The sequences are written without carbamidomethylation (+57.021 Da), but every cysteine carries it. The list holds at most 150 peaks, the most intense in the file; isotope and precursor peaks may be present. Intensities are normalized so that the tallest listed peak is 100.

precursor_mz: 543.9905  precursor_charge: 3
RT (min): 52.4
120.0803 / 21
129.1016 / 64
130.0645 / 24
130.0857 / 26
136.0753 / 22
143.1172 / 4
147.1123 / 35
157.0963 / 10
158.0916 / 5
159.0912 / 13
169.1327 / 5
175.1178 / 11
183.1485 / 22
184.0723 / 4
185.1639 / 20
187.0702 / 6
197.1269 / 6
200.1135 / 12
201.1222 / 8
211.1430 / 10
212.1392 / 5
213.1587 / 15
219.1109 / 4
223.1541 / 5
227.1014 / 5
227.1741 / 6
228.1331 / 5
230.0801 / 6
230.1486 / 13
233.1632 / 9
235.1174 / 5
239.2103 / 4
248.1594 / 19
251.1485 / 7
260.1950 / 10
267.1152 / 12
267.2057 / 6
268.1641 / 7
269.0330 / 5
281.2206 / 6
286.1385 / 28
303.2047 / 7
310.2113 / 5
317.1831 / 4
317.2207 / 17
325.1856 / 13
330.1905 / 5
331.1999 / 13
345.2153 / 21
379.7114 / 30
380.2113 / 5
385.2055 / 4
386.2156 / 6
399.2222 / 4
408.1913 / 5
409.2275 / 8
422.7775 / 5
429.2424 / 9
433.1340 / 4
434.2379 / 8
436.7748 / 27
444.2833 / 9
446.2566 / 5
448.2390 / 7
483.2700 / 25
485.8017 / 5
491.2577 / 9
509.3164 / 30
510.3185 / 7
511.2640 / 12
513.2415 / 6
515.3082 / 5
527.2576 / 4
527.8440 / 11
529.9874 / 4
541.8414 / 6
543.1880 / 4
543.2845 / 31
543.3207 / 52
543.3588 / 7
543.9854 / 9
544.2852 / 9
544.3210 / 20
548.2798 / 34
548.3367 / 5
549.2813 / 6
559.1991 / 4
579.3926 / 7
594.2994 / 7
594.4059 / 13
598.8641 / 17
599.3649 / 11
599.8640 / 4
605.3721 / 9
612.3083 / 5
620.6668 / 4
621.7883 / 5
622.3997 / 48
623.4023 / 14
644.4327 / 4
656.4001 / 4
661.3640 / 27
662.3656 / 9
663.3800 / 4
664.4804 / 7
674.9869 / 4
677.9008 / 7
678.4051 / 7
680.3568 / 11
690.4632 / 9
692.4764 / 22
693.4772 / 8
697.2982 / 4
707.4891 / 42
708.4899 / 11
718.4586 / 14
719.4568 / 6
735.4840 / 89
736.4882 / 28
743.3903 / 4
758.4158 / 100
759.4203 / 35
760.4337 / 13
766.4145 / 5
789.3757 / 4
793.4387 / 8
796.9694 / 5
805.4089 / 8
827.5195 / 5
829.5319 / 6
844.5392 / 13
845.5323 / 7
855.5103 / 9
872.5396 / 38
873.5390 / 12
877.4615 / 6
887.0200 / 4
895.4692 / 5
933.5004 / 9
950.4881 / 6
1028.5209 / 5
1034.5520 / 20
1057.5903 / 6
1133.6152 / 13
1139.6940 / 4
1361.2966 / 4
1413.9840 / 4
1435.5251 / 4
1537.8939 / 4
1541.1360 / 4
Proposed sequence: (+43.01)-RPVLLLHPLGGWTK (0.99)
Chemical formula: C77H124N22O17
Monoisotopic mass: 1628.9515 Da
Matched intensity: 57%
Backbone bonds with an ion: 11 of 13
Source protein: Bifunctional 3'-phosphoadenosine 5'-phosphosulfate synthase 1 (PAPSS1, O43252)
Taxon: Homo sapiens
Fragment matches:
y1-H2O: 129.1016
y1-NH3: 130.0857
y1: 147.1123
W immonium: 159.0912
int(PV-CO): 169.1327
int(PL-CO): 183.1485
int(VL-CO): 185.1639
int(PV): 197.1269
b1: 200.1135
int(PL): 211.1430
int(VL): 213.1587
int(LH-CO): 223.1541
int(LL): 227.1741
int(LGG): 228.1331
y2-H2O: 230.1486
int(HP): 235.1174
y2: 248.1594
int(LH): 251.1485
int(PLG): 268.1641
int(PVL): 310.2113
int(PLGG): 325.1856
y7^2: 379.7114
y7^2 M+1: 380.2113
y3: 434.2379
b7^2: 436.7748
y8^2: 448.2390
y4: 491.2577
b4: 509.3164
b4 M+1: 510.3185
int(PLGGW): 511.2640
b9^2: 541.8414
precursor^3: 543.9854
y5: 548.2798
y5 M+1: 549.2813
a5: 594.4059
b11^2: 598.8641
b11^2 M+1: 599.3649
b11^2 M+2: 599.8640
b5-NH3: 605.3721
int(PLGGWT): 612.3083
b5: 622.3997
b5 M+1: 623.4023
y6: 661.3640
y6 M+1: 662.3656
a6: 707.4891
a6 M+1: 708.4899
b6-NH3: 718.4586
b6-NH3 M+1: 719.4568
b6: 735.4840
b6 M+1: 736.4882
y7: 758.4158
y7 M+1: 759.4203
b7-NH3: 855.5103
b7: 872.5396
b7 M+1: 873.5390
y8-H2O: 877.4615
y8: 895.4692
b10: 1139.6940

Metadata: The sample under study is from Homo sapiens. Conditions of this sample: clinical group: histologically normal; time: fetal; material: testis; extract: basic reversed-phase peptide fractionation; method: basic reversed-phase fractionation, LTQ Orbitrap Elite; fraction: 04. Proteolysis was carried out with trypsin. Tandem mass spectra were obtained by HCD.